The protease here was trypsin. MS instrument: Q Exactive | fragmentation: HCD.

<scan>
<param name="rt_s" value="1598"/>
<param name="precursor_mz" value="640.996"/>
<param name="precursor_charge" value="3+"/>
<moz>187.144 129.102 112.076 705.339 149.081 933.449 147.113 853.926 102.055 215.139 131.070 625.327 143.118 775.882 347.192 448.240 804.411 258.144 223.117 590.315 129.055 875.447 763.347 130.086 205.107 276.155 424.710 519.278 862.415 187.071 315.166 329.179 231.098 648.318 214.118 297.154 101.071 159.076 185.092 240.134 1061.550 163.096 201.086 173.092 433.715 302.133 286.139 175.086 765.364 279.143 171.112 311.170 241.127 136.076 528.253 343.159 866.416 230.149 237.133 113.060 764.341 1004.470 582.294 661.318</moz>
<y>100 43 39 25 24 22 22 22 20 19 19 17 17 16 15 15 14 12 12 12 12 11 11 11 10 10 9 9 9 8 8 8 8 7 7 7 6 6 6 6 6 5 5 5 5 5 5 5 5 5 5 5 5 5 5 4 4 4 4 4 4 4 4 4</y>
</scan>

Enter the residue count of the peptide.
The peptide is 18 residues long.

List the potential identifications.
TLK[Formyl]GETTTKAVDAETAEK, probability 85%

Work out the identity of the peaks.
187.144 (a2), 129.102 (y1-18), 933.449 (y9), 147.113 (y1), 853.926 (y16^2), 102.055 (imm E), 215.139 (b2), 775.882 (y15^2), 347.192 (y3), 448.240 (y4), 258.144 (y2-18), 763.347 (y7), 130.086 (y1-17), 276.155 (y2), 862.415 (y8), 329.179 (y3-18), 648.318 (y6), 1061.550 (y10), 302.133 (internal AET), 286.139 (internal AVD), 343.159 (internal K[Formyl]GE)